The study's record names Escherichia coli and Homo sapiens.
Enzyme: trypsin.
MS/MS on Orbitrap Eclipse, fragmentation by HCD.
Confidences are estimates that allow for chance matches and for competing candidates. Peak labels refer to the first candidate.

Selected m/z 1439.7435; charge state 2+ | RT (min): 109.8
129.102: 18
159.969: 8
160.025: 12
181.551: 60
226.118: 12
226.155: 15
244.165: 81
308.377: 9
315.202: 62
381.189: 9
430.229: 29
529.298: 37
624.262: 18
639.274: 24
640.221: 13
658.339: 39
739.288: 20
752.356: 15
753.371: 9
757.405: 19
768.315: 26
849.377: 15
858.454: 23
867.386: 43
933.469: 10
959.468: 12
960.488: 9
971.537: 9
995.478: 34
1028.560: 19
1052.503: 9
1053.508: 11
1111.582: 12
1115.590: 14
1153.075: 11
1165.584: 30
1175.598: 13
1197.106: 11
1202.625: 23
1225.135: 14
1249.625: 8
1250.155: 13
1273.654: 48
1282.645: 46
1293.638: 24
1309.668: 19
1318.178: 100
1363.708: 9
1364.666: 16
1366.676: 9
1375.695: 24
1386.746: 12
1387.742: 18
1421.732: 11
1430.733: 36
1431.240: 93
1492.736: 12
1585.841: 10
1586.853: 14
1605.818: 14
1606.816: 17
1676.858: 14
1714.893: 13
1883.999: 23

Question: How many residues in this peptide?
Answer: Its length is 27 residues.

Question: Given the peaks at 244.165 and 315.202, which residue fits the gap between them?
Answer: The two peaks differ by 71.037; this matches alanine (A), residue mass 71.037.

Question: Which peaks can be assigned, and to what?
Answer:
ion	m/z
y2 +PK	244.17
y3 +A	315.20
y4 +D	430.23
y5 +V	529.30
y6 +E	658.34
y7 +V	757.41
y8 +T	858.45
y9 +L	971.54
y10 +G	1028.56
y11 +S	1115.59
y12 +S	1202.63
y13 +A	1273.65
y14 +I	1386.75
y16 +AQ	1585.84
y19 +GLQ	1884.00
y26 2+	1375.70
b3 +KN(+0.98)H	381.19
b5 +EE	639.27
b6 +E	768.32
b7 +V	867.39
b8 +K	995.48
b9 +G	1052.50
b10 +L	1165.58
b11 +Q	1293.64
b12 +A	1364.67
b13 +Q	1492.74
b14 +I	1605.82
b15 +A	1676.86
b22 2+	1175.60
b23 2+ +V	1225.14
b24 2+ +D	1282.65
b26 2+ +AP	1366.68
y1-H2O	129.10
y2-H2O	226.16
b2-H2O	226.12
b7-H2O	849.38
precursor-H2O 2+	1430.73
precursor-NH3 2+	1431.24
b9 M+1	1053.51
y14 M+1	1387.74
y16 M+1	1586.85
b14 M+1	1606.82

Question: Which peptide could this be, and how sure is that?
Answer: KN(+0.98)HEEEVKGLQAQIASSGLTVEVDAPK
Confidence in the match: high

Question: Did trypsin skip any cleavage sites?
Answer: The count is 2, after K1 and K8.

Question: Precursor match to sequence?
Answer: The theoretical value, m/z 1439.7433, yields a relative error of +0.2 ppm.

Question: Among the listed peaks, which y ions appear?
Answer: y2, y3, y4, y5, y6, y7, y8, y9, y10, y11, y12, y13, y14, y16, y19 and y26.